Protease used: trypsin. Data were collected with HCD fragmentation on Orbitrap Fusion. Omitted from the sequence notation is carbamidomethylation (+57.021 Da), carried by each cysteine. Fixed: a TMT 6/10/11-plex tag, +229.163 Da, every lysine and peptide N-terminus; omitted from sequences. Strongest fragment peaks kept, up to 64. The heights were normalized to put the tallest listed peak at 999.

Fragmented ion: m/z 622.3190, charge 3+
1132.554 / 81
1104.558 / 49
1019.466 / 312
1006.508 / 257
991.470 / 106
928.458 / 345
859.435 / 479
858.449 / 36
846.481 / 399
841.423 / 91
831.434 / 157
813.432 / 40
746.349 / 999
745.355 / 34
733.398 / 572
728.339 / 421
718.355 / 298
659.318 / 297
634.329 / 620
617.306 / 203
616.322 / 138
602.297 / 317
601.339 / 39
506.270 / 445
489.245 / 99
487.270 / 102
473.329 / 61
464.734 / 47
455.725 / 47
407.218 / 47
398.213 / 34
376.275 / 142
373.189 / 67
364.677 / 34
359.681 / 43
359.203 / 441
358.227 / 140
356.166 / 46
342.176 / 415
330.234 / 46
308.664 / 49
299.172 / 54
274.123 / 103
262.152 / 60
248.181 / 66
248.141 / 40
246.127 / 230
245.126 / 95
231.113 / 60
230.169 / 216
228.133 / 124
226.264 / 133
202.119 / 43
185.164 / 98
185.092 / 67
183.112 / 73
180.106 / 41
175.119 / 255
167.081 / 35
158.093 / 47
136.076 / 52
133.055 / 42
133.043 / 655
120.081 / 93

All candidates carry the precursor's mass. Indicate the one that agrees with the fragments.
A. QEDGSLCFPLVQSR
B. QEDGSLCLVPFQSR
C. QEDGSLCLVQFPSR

C

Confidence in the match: high
What each peak is:
120.081: Imm-F
133.043: Imm-C(cam)
158.093: y1-NH3+
167.081: PS-H2O internal
175.119: y1+
180.106: y3++
185.092: PS internal
228.133: VQ internal
230.169: intact tag
245.126: y2-NH3+
246.127: LC-CO internal
262.152: y2+
274.123: LC internal
308.664: y5-H2O++
330.234: a1+
342.176: y3-NH3+
358.227: b1+
359.203: y3+
373.189: CLV internal
487.270: b2+
489.245: y4-NH3+
506.270: y4+
602.297: b3+
617.306: y5-NH3+
634.329: y5+
659.318: b4+
718.355: a5+
728.339: b5-H2O+
733.398: y6+
745.355: y13-H2O++
746.349: b5+
831.434: a6+
841.423: b6-H2O+
846.481: y7+
859.435: b6+
991.470: a7+
1006.508: y8+
1019.466: b7+
1104.558: a8+
1132.554: b8+